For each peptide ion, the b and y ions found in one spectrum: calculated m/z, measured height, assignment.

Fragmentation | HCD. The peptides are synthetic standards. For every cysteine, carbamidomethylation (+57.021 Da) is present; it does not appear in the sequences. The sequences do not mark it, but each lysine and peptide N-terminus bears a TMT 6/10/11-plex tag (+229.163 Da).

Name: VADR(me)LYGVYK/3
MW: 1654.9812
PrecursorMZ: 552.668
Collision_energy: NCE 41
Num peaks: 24
270.173 4 y2²⁺
329.239 44 b1
343.213 33 b4²⁺
376.276 86 y1
399.755 4 b5²⁺
400.276 28 b2
481.287 5 b6²⁺
509.798 9 b7²⁺
515.303 71 b3
539.339 100 y2
559.332 9 b8²⁺
571.350 33 y7²⁺
628.864 2 y8²⁺
638.407 16 y3
640.864 4 b9²⁺
664.382 13 y9²⁺
685.419 1 b4
695.429 63 y4
858.492 31 y5
961.567 2 b6
971.576 10 y6
1018.588 3 b7
1117.657 4 b8
1280.720 3 b9

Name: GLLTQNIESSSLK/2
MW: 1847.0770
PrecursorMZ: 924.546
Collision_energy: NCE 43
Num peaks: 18
287.192 65 b1
376.276 52 y1
400.276 100 b2
489.360 16 y2
513.360 58 b3
576.392 17 y3
614.407 25 b4
663.424 11 y4
742.466 26 b5
750.456 18 y5
856.509 39 b6
879.498 13 y6
969.593 6 b7
992.583 3 y7
1098.636 8 b8
1106.625 4 y8
1185.668 4 b9
1234.684 2 y9

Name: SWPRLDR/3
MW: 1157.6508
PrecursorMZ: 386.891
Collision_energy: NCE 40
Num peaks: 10
175.119 100 y1
290.146 14 y2
317.202 71 b1
328.696 15 y5²⁺
378.721 9 b4²⁺
403.230 29 y3
421.735 5 y6²⁺
492.777 4 b6²⁺
503.282 34 b2
756.435 1 b4

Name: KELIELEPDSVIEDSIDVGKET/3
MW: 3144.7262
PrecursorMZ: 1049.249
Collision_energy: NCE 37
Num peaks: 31
358.739 8 b2²⁺
415.281 17 b3²⁺
471.823 19 b4²⁺
536.344 67 b5²⁺
587.428 5 b1
592.886 41 b6²⁺
606.366 7 y3
657.408 100 b7²⁺
663.387 39 y4
705.934 5 b8²⁺
716.471 8 b2
762.456 28 y5
763.448 39 b9²⁺
806.964 24 b10²⁺
829.555 11 b3
856.498 9 b11²⁺
877.483 30 y6
913.040 2 b12²⁺
942.639 11 b4
990.567 7 y7
1035.075 2 b14²⁺
1071.681 19 b5
1077.599 15 y8
1078.591 7 b15²⁺
1184.766 12 b6
1192.626 13 y9
1313.808 27 b7
1321.668 12 y10
1434.753 9 y11
1525.888 3 b9
1612.920 1 b10

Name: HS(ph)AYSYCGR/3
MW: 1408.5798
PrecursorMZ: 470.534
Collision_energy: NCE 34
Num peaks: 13
175.119 17 y1
184.118 7 b1²⁺
232.140 13 y2
267.617 15 b2²⁺
278.121 5 y4²⁺
303.136 8 b3²⁺
321.637 2 y5²⁺
367.229 16 b1
392.171 54 y3
534.227 2 b2
555.234 54 y4
642.266 100 y5
805.330 24 y6

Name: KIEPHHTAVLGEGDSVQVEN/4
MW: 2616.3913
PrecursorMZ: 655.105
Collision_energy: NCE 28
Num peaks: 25
133.061 41 y1
262.103 19 y2
294.218 3 b1²⁺
361.172 9 y3
415.281 7 b3²⁺
458.275 10 b8³⁺
491.298 21 b9³⁺
528.992 14 b10³⁺
532.337 5 b5²⁺
548.000 7 b11³⁺
591.014 33 b12³⁺
600.866 12 b6²⁺
610.021 12 b13³⁺
648.363 79 b14³⁺
677.374 100 b15³⁺
686.909 9 b8²⁺
710.397 16 b16³⁺
736.443 26 b9²⁺
753.083 24 b17³⁺
792.985 19 b10²⁺
821.496 14 b11²⁺
886.017 10 b12²⁺
972.041 10 b14²⁺
1015.557 12 b15²⁺
1065.091 14 b16²⁺

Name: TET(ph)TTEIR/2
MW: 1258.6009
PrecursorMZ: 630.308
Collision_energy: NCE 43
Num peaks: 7
175.119 75 y1
288.203 100 y2
331.218 14 b1
417.246 4 y3
460.260 14 b2
518.293 5 y4
619.341 12 y5

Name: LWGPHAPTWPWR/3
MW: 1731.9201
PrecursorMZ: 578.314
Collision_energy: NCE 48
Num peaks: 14
175.119 18 y1
343.254 27 b1
361.198 2 y2
410.737 6 b5²⁺
446.256 1 b6²⁺
458.251 14 y3
529.334 19 b2
586.355 100 b3
644.330 5 y4
683.408 5 b4
745.378 5 y5
820.467 2 b5
842.431 10 y6
913.468 2 y7

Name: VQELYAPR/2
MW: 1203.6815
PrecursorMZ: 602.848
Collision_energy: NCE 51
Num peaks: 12
175.119 38 y1
272.172 25 y2
329.239 44 b1
343.209 8 y3
457.297 56 b2
506.272 7 y4
586.340 100 b3
619.356 8 y5
699.424 23 b4
748.399 1 y6
862.487 2 b5
876.457 2 y7

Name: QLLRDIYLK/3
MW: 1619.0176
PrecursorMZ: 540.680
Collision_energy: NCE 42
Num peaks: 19
358.229 59 b1
370.753 17 b4²⁺
376.276 100 y1
428.266 72 b5²⁺
471.313 67 b2
484.808 9 b6²⁺
489.360 87 y2
518.821 4 y6²⁺
566.340 23 b7²⁺
575.363 9 y7²⁺
584.397 36 b3
622.882 8 b8²⁺
652.423 61 y3
765.507 22 y4
855.525 8 b5
880.534 15 y5
968.609 3 b6
1131.672 4 b7
1244.756 2 b8

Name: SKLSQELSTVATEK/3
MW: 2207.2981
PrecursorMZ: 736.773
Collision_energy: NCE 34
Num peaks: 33
303.687 1 y3²⁺
317.202 3 b1
337.734 4 b2²⁺
376.276 30 y1
394.276 7 b3²⁺
437.792 10 b4²⁺
501.821 21 b5²⁺
505.318 21 y2
566.342 100 b6²⁺
606.366 46 y3
622.884 62 b7²⁺
666.400 52 b8²⁺
674.460 3 b2
677.403 77 y4
716.924 43 b9²⁺
766.458 19 b10²⁺
776.472 21 y5
787.544 3 b3
801.977 16 b11²⁺
852.501 4 b12²⁺
874.576 2 b4
877.519 15 y6
917.022 1 b13²⁺
946.559 3 y13²⁺
964.551 20 y7
1002.635 2 b5
1077.635 6 y8
1131.677 5 b6
1206.678 2 y9
1244.761 2 b7
1331.793 1 b8
1421.769 1 y11
1432.841 1 b9

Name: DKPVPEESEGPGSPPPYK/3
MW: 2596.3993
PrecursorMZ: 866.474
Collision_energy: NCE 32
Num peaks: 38
318.700 11 y3²⁺
345.197 12 b1
351.731 3 b2²⁺
367.226 45 y4²⁺
376.276 9 y1
415.752 100 y5²⁺
449.792 16 b4²⁺
459.268 2 y6²⁺
498.318 1 b5²⁺
536.305 9 y8²⁺
539.339 4 y2
562.839 11 b6²⁺
564.816 4 y9²⁺
627.361 19 b7²⁺
636.392 36 y3
670.877 12 b8²⁺
702.455 8 b2
733.445 57 y4
735.398 27 b9²⁺
763.909 40 b10²⁺
812.435 4 b11²⁺
830.497 92 y5
840.946 25 b12²⁺
850.422 1 y14²⁺
884.462 44 b13²⁺
898.576 20 b4
917.529 5 y6
932.988 2 b14²⁺
974.551 3 y7
1071.604 5 y8
1124.672 2 b6
1127.112 1 y17²⁺
1128.625 5 y9
1253.714 3 b7
1340.746 2 b8
1469.789 4 b9
1526.810 3 b10
1767.917 3 b13

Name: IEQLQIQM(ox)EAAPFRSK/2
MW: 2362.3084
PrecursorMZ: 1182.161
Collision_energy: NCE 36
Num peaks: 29
343.254 57 b1
376.276 19 y1
463.308 13 y2
472.297 75 b2
600.355 88 b3
619.409 8 y3
713.440 65 b4
766.477 3 y4
825.945 2 y12²⁺
841.498 100 b5
863.530 51 y5
934.567 24 y6
946.517 3 y14²⁺
951.011 2 b14²⁺
954.582 53 b6
994.527 3 b15²⁺
1005.604 53 y7
1011.038 4 y15²⁺
1082.641 34 b7
1134.647 27 y8
1229.676 3 b8
1281.682 7 y9
1358.719 4 b9
1409.741 7 y10
1429.756 4 b10
1500.793 3 b11
1522.825 3 y11
1650.884 4 y12
1763.968 2 y13

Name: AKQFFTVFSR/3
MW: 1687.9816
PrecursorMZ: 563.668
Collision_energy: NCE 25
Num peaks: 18
175.119 70 y1
262.151 9 y2
301.207 19 b1
329.736 37 b2²⁺
393.766 58 b3²⁺
409.219 7 y3
467.300 84 b4²⁺
508.288 11 y4
540.834 48 b5²⁺
591.358 66 b6²⁺
609.336 30 y5
640.892 100 b7²⁺
694.898 28 y9²⁺
714.426 90 b8²⁺
756.404 34 y6
757.942 88 b9²⁺
903.472 17 y7
1031.531 18 y8